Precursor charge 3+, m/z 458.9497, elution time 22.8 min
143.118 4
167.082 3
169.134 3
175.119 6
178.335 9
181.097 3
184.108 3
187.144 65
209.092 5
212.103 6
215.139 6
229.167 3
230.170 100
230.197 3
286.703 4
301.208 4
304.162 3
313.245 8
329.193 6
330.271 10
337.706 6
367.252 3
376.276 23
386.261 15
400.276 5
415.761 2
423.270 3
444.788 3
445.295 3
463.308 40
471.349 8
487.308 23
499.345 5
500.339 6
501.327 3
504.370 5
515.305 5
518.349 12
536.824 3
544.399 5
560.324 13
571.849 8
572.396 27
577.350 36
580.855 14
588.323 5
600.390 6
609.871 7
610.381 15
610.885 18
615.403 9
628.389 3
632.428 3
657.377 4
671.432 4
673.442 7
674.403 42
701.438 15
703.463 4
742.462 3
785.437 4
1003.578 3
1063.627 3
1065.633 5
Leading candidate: TLK[+229.1629]EPNSK[+229.1629] (secure, 99%)
Modifications: a TMT 6/10/11-plex tag on K3 and a TMT 6/10/11-plex tag on K8 | Calculated mass: 1373.8284 Da | Cleavages seen: 6 of 7 | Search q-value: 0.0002 | Protein's organism: Homo sapiens | Order not fixed by the main ion series: T1-L2
What each peak is:
internal PN-CO 184.108
a2 187.144
internal PN 212.103
b2 215.139
tag ion 230.170
b3^2 286.703
y4-NH3^2 329.193
y4^2 337.706
y1 376.276
y2-H2O 445.295
y2 463.308
internal LK[+229.1629] 471.349
internal K[+229.1629]E 487.308
a3 544.399
y3-NH3 560.324
y6-H2O^2 571.849
b3 572.396
y3 577.350
y6^2 580.855
internal LK[+229.1629]E 600.390
y7-H2O^2 628.389
y4-NH3 657.377
a4 673.442
y4 674.403
b4 701.438
y5-H2O 785.437

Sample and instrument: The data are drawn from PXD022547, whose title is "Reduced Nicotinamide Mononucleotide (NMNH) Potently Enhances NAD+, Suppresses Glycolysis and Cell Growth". The sample material stems from Homo sapiens. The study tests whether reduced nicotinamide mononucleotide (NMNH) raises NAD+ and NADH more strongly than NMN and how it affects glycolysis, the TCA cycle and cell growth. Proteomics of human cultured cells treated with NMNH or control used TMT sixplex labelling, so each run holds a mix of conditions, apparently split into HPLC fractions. The proteins were cleaved with trypsin. Instrument: Orbitrap Fusion Lumos, HCD.